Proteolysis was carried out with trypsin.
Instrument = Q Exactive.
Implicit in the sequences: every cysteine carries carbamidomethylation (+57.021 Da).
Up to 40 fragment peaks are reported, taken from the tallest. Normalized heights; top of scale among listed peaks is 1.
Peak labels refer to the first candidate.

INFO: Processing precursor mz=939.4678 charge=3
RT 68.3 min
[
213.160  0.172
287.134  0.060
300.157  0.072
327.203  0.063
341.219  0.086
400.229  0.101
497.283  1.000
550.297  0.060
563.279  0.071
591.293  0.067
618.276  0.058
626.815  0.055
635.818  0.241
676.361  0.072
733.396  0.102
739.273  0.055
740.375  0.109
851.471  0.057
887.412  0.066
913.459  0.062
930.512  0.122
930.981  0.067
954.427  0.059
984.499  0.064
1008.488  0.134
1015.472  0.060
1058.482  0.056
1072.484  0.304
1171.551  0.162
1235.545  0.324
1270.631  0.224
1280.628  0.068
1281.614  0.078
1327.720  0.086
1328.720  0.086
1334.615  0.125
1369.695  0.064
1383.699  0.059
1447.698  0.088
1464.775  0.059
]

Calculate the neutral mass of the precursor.
Neutral mass: 2815.382 Da; formula: (m/z − 1.00728) × 3.

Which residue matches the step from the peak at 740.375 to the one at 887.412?
Gap: 147.037 | Match: methionine (M) with oxidation | Residue mass: 147.035

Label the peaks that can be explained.
400.23 is y4; 497.28 is y5; 740.38 is y7; 887.41 is y8; 1015.47 is y9; 1072.48 is y10; 1235.55 is y11; 618.28 is y11++; 1334.62 is y12; 1447.70 is y13; 213.16 is b2; 341.22 is b3; 913.46 is b8; 984.50 is b9; 1270.63 is b12; 1369.70 is b13; 1171.55 is y11-CH4SO; 1383.70 is y13-CH4SO; 1008.49 is y19-NH3++; 1464.78 is b14-H2O; 287.13 is int ASQ

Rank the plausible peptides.
- VIQTDNLEASQAVLVYGQM[+15.9949]NEPPGAR [confident]

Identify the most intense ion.
m/z 497.283 is due to y5, that is, the last 5 residues (PPGAR), charge 1+.

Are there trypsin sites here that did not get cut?
Zero missed sites.